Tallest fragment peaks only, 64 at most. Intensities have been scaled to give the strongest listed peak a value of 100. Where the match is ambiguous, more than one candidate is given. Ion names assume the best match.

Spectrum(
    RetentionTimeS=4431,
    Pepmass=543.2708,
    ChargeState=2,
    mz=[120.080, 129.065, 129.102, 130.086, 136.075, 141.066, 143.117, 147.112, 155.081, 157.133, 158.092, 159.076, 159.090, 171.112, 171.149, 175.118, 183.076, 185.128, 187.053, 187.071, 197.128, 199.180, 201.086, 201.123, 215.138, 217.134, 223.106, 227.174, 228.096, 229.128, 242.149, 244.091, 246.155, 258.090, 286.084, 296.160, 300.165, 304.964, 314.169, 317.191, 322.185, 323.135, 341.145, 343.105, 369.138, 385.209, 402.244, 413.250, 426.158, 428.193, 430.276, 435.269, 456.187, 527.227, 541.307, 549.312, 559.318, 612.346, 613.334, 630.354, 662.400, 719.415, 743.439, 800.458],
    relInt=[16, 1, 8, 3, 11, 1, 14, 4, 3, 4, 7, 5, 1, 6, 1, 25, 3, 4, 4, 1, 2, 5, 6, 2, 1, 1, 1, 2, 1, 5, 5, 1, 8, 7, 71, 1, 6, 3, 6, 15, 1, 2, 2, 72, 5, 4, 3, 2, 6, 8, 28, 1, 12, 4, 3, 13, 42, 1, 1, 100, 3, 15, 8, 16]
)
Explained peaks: y5 at 559.318, y4 at 430.276, y1 at 175.118, y1-NH3 at 158.092, b4 at 527.227, y5-H2O at 541.307, y4-NH3 at 413.250, b3-H2O at 323.135, b3 at 341.145, b2 at 244.091, immonium W at 159.090
Peptide call: ENPWEAALR
Reliability: 0.95
Alternatives: none
Molecular formula: C48H72N14O15
Mass error: -2.9 ppm
Matched intensity: 19%
Bond coverage: 5 of 8
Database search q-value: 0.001
From protein: Dematin actin binding protein (Dmtn, A0A2I3BRR1)
Location: 70-78
Neutral mass: 1084.527 Da

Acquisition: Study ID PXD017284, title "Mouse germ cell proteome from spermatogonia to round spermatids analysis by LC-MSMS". Sample species: Mus musculus. Recorded for this sample: material: male germ cells; fraction: fraction 3. The peptides come from proteins digested with trypsin. MS/MS on Q Exactive HF, fragmentation by HCD.